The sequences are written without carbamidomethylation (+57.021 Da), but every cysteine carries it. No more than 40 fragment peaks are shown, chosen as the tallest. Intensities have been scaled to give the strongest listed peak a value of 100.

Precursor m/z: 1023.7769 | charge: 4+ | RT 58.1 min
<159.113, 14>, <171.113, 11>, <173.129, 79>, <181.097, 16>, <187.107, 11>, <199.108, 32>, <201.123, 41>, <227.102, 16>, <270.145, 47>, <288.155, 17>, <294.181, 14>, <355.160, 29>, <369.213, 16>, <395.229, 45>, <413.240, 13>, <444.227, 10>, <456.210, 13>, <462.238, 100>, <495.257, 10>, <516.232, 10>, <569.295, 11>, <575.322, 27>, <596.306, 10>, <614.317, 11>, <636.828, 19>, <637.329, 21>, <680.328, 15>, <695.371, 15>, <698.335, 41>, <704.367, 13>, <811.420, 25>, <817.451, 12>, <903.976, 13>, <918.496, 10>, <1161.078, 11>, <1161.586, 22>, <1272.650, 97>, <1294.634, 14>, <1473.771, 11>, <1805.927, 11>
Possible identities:
1) SISVGSTVLDLNTVASNIADSELPTITVPEQTLEIPSMK and a sodium ion in place of a proton (+21.982 Da), position not fixed by the fragments (40%)
2) anything else (60%)
What each peak is:
  462.238 y4+
  1272.650 y11+
  173.129 a2+
  270.145 b3-H2O+
  201.123 b2+
  698.335 int. PEQTLE
  199.108 int. PT
  355.160 int. PEQ
  575.322 y5+
  1161.586 y21++ 13C
  637.329 y11++ 13C
  636.828 y11++
  288.155 b3+
  181.097 int. PT-H2O
  227.102 int. PE
  369.213 b4-H2O+
  159.113 int. SV-CO
  704.367 y6+
  413.240 int. PTIT
  456.210 int. PEQT
  817.451 y7+
  1161.078 y21++
  614.317 b7-H2O+
  171.113 int. VA
  187.107 int. SV
  569.295 int. PEQTL
  918.496 y8+
  444.227 y4-H2O+

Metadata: Protease: trypsin. Tandem mass spectra were obtained on Q Exactive.